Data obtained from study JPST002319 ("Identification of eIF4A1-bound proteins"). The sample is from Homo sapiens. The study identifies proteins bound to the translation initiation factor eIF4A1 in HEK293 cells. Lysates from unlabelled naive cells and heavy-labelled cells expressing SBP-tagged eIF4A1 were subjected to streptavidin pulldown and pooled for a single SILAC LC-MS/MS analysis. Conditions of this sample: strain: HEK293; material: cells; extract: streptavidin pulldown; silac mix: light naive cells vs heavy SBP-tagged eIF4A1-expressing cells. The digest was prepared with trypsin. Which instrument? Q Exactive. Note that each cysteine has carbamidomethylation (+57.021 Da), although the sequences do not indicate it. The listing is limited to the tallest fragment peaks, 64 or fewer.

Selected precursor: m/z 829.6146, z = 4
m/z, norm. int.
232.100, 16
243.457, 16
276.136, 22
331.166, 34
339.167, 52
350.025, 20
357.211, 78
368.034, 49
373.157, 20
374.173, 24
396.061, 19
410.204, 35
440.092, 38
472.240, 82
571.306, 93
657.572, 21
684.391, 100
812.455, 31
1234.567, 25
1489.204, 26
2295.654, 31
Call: YSSQFGGGSQYAYFHEEDESSFQLVDTAR[Label:13C(6)15N(4)]
Reliability: uncertain
Other possibilities: none in contention
Measured neutral mass: 3314.429 Da
Fragment matches:
mz,ion
276.136,int. QF
357.211,y3
472.240,y4
571.306,y5
684.391,y6
812.455,y7